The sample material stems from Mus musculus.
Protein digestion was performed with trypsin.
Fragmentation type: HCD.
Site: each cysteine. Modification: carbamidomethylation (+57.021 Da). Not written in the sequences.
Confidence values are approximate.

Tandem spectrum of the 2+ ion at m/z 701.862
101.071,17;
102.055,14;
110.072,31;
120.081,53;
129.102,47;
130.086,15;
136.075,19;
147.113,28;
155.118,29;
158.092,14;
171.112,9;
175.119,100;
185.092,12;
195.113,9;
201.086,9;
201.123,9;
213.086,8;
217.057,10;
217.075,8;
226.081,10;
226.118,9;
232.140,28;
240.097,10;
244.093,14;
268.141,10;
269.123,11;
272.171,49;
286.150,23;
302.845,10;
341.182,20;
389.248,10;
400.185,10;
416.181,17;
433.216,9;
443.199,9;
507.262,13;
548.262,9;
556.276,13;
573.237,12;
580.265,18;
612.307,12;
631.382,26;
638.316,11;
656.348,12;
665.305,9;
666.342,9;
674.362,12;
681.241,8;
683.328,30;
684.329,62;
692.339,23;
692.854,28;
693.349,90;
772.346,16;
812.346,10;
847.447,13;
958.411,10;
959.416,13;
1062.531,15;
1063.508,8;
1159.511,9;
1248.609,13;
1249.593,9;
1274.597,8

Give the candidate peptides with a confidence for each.
* [Delta:H(2)C(2)]-KGESQTDIEITR 0.85

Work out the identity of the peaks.
- y1, 175.119
- precursor-NH3++, 693.349
- b1, 155.118
- precursor-H2O++, 692.854
- y5, 631.382
- b3, 341.182
- imm(Q), 101.071
- b7, 772.346
- y9, 1062.531
- y1-NH3, 158.092
- imm(E), 102.055
- y7, 847.447
- y11, 1248.609
- b5, 556.276
- y3, 389.248
- b2-NH3, 195.113

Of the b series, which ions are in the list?
b1, b3, b5 and b7.